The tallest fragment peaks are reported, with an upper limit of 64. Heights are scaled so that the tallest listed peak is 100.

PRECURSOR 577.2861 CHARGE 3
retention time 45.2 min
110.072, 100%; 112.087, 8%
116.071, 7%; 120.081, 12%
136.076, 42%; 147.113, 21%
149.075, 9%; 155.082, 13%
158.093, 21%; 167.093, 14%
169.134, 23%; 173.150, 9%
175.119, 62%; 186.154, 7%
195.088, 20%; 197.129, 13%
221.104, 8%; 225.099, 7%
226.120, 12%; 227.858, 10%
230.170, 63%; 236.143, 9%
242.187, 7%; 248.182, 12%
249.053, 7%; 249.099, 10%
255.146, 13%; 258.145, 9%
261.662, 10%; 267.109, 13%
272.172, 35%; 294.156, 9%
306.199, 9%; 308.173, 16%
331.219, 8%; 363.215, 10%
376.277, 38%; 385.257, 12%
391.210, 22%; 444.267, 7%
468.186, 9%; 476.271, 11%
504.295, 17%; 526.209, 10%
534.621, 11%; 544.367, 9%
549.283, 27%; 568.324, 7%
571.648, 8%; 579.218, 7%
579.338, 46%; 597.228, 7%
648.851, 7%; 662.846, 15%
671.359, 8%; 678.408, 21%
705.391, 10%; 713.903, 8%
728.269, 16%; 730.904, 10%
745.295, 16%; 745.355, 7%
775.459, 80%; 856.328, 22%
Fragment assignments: [(175.119, "y1 +R"), (272.172, "y2 +P"), (385.257, "y3 +I"), (261.662, "y4 2+ +H"), (579.338, "y5 +G"), (678.408, "y6 +V"), (775.459, "y7 +P"), (671.359, "y12 2+"), (526.209, "b4"), (728.269, "b6 +SD"), (856.328, "b7 +Q"), (158.093, "y1-NH3"), (255.146, "y2-NH3"), (662.846, "y12-NH3 2+"), (167.093, "internal GH-CO"), (169.134, "internal VP-CO"), (195.088, "internal GH"), (197.129, "internal VP"), (225.099, "internal HS"), (249.099, "internal EH-H2O"), (267.109, "internal EH"), (294.156, "internal VGH"), (308.173, "internal GHI"), (391.210, "internal PVGH"), (468.186, "internal HSDQ"), (504.295, "internal PVGHI"), (110.072, "immonium H"), (112.087, "immonium R-NH3")]
Proposed peptides: {"MQEHSDQVPVGHIPR": 0.99}
Mods: none | Intensity explained: 58% | Bond coverage: 11 of 14 | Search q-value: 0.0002 | Protein match: DNA replication licensing factor Mcm7 (Mcm7, Q9XYU0) | Position in protein: 237-251 | Neutral mass: 1728.836 Da | Residues the ladder does not order: M1-E3, S5-D6

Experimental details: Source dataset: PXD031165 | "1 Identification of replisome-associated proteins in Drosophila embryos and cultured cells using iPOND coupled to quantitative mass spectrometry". The biological material was derived from Drosophila melanogaster. Recorded for this sample: extract: iPOND streptavidin pull-down of EdU-labelled nascent chromatin; multiplexed conditions: EdU pulse and thymidine chase replicates. The proteins had been digested by trypsin. Fragmentation: HCD.